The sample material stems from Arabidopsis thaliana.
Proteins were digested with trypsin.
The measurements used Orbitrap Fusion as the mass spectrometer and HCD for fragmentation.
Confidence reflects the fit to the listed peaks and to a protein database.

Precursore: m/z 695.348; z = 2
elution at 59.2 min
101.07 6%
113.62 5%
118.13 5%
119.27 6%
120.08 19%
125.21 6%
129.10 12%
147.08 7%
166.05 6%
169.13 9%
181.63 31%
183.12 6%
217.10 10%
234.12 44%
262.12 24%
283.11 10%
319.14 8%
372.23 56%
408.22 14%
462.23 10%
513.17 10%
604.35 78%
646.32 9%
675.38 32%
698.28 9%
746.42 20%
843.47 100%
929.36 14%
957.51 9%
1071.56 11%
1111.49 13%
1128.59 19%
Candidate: NFGNNPAAPVGGFK
Probability correct: 0.99
Modified residues: none
Molecular formula: C63H92N18O18
Matched intensity: 64%
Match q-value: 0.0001
Order taken from the database: N1-F2, P9-V10, G11-K14
Fragment matches: {"y9": 843.47, "y6": 604.35, "a2": 234.12, "y7": 675.38, "b2": 262.12, "y8": 746.42, "F immonium": 120.08, "y12": 1128.59, "y4": 408.22, "y1-H2O": 129.10, "y11": 1071.56, "y10": 957.51, "b7-NH3": 698.28, "b3": 319.14}